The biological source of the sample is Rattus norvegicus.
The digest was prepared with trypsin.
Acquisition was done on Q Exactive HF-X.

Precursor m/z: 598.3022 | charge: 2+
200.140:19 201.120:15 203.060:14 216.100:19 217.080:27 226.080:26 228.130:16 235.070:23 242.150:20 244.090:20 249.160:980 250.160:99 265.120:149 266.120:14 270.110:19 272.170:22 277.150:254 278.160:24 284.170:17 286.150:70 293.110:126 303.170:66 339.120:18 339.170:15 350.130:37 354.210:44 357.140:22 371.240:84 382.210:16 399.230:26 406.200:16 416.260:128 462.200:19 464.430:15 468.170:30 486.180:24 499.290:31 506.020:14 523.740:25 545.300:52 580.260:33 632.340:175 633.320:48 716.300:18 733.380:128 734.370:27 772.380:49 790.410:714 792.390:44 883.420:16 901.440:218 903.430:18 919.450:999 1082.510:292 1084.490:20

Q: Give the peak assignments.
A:
| m/z | ion |
|---|---|
| 416.260 | y(3) +IQR |
| 545.300 | y(4) +E |
| 632.340 | y(5) +S |
| 733.380 | y(6) +T |
| 790.410 | y(7) +G |
| 919.450 | y(8) +E |
| 1082.510 | y(9) +Y |
| 277.150 | b(2) +IY |
| 406.200 | b(3) +E |
| 286.150 | y(2)-NH3 |
| 399.230 | y(3)-NH3 |
| 772.380 | y(7)-H2O |
| 901.440 | y(8)-H2O |
| 249.160 | a(2) |
| 217.080 | int. SE |
| 242.150 | int. IQ |

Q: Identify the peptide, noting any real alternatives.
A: {"IYEGTSEIQR": "confident"}